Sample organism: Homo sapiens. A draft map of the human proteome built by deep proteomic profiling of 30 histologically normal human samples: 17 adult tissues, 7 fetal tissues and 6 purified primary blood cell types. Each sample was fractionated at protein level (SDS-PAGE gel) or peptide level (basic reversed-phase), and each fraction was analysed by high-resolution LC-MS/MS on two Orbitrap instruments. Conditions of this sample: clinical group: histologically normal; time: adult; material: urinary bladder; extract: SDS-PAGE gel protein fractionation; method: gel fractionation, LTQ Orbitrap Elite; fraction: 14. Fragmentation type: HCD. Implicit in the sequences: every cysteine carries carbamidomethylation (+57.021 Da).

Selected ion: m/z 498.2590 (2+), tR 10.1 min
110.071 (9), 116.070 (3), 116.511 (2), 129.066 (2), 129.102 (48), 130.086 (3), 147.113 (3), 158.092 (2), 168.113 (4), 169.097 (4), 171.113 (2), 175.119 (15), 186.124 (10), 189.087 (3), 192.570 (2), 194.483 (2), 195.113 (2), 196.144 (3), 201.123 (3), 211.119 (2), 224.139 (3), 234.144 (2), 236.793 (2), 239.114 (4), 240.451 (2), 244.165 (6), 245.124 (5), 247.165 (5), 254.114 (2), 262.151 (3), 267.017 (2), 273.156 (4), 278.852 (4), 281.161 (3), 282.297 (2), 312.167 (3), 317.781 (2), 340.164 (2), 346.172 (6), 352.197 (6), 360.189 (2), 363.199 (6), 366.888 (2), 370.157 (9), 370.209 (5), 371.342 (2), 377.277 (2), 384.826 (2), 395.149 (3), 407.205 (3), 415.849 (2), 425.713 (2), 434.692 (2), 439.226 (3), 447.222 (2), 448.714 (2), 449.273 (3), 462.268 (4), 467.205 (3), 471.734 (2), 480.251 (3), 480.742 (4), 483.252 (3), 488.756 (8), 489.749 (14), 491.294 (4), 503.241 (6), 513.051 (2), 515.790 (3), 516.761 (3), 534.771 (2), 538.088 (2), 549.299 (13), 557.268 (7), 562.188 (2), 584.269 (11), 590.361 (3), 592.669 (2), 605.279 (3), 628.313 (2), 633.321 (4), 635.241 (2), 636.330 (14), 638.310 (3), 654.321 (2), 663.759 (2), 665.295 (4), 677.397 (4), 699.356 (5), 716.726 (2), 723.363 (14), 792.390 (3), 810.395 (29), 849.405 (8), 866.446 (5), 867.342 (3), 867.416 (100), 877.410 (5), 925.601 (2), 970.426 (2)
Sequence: KGSSSSVTSR
Reliability: high
Chemical formula: C38H70N14O17
Monoisotopic mass: 994.5043 Da
Explained intensity: 49%
Cleavages seen: 9 of 9
Organism: Homo sapiens
Neutral mass: 994.503 Da
Ions assigned: 175.119 y(1), 262.151 y(2), 363.199 y(3), 462.268 y(4), 549.299 y(5), 636.330 y(6), 723.363 y(7), 810.395 y(8), 867.416 y(9), 186.124 b(2), 273.156 b(3), 360.189 b(4), 447.222 b(5), 633.321 b(7), 158.092 y(1)-NH3, 245.124 y(2)-NH3, 346.172 y(3)-NH3, 792.390 y(8)-H2O, 849.405 y(9)-H2O, 168.113 b(2)-H2O, 169.097 b(2)-NH3, 489.749 parent-NH3^2+, 189.087 internal TS, 201.123 internal VT